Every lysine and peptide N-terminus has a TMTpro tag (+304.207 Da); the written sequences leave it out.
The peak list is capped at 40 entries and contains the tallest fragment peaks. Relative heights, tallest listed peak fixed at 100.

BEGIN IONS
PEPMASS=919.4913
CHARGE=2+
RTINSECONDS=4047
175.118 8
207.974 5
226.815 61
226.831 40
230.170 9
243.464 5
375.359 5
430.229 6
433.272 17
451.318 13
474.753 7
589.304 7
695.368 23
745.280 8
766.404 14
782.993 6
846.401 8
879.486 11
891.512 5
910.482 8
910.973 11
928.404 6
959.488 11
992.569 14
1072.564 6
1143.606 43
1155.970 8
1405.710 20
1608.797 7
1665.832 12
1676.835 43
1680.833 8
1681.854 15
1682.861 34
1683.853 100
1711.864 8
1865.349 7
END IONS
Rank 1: QFDALLQEQSAQR 99%
Modifications: only the fixed ones
Molecular formula: C73[13C]7H129N21[15N]2O26
Bond coverage: 7 of 12
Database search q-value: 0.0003
Neutral mass: 1836.968 Da
Fragment assignments:
175.118  y1+
433.272  b1+
589.304  y5+
695.368  b3+
766.404  b4+
846.401  y7+
879.486  b5+
910.482  precursor-H2O++
910.973  precursor-NH3++
959.488  y8+
992.569  b6+
1072.564  y9+
1143.606  y10+
1405.710  y12+

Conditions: Digestion was done with trypsin. Tandem mass spectra were obtained on Orbitrap Fusion Lumos.